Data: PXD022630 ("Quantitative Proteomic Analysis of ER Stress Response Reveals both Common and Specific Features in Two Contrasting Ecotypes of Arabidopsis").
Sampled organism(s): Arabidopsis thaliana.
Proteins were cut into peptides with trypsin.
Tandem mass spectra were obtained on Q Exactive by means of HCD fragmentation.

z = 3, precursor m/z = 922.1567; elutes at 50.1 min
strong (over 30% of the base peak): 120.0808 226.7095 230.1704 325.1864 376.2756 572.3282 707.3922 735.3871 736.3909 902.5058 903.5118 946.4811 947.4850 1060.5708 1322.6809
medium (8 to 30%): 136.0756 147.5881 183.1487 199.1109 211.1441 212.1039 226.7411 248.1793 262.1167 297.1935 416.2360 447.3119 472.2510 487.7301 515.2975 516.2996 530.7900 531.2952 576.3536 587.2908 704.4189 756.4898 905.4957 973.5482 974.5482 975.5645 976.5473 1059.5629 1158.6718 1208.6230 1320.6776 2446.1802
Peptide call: (tmt)-GEVGYPGGIFNPLNFAPTQEAK(tmt) (0.99)
Modifications: a TMT 6/10/11-plex tag on the N-terminus and a TMT 6/10/11-plex tag on K22 | Explained intensity: 46% | Bonds covered: 13 of 21 | Stretches of unproven order: G1-E2, P6-G8, F10-N11, P12-F15, P17-T18
Fragment ions:
immonium F: 120.0808
immonium Y: 136.0756
int(PGG): 212.1039
cleaved tag: 230.1704
int(NPL): 325.1864
y1: 376.2756
b2: 416.2360
y2: 447.3119
int(IFNP): 472.2510
b3: 515.2975
b4: 572.3282
y3: 576.3536
y4: 704.4189
a5: 707.3922
b5: 735.3871
y6: 902.5058
b8: 946.4811
y7: 973.5482
b9: 1059.5629
b11: 1320.6776